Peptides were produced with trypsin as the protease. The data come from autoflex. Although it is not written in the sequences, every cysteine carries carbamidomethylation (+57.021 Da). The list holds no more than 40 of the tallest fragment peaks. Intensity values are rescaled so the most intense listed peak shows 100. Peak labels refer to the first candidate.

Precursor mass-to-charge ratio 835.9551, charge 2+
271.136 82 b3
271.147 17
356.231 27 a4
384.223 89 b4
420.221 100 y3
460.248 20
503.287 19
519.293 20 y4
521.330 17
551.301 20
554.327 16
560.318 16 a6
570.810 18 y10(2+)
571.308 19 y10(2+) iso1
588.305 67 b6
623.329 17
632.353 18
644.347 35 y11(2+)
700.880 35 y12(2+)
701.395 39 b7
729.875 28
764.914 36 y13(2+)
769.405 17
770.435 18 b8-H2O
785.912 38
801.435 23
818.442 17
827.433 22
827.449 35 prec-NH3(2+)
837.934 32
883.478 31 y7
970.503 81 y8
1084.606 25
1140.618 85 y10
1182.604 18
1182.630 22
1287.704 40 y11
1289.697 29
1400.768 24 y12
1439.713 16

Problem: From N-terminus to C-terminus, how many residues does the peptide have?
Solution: A total of 15 residues.

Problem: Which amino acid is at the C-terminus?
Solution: That is lysine (K).

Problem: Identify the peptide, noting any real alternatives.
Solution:
- AAQIFGLSNHLVWSK (confidence 99%)